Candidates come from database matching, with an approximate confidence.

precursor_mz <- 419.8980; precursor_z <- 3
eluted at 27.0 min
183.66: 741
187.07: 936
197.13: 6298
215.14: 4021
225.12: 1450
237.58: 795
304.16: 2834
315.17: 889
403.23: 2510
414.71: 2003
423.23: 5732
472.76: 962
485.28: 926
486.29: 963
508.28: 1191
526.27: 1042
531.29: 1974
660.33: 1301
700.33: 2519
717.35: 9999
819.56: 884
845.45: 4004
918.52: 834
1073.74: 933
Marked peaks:
  304.16 y2+
  403.23 y3+
  531.29 y4+
  660.33 y5+
  717.35 y6+
  845.45 y7+
  423.23 y7++
  472.76 y8++
  508.28 y9++
  700.33 y6-NH3+
  414.71 y7-NH3++
  225.12 b2-H2O+
  215.14 a2+
  187.07 GE internal
  315.17 KGE internal
Likeliest peptide: ELAVKGEQVER
Certainty: 99%
PTMs: none
Explained intensity: 76%
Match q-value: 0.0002
Protein match: Endonuclease MutS2 (mutS2, Q8KFJ2)
Order taken from the database: E1-L2, E10-R11

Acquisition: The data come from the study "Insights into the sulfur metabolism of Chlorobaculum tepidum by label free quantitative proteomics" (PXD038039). The origin of the sample is Chlorobaculum tepidum TLS. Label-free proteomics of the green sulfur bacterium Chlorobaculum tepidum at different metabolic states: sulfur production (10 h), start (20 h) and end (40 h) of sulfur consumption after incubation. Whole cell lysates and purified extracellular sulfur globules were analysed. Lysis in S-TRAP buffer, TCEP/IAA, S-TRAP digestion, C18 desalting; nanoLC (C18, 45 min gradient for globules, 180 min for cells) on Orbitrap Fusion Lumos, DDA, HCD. The peptides come from proteins digested with trypsin. Dissociation method: HCD.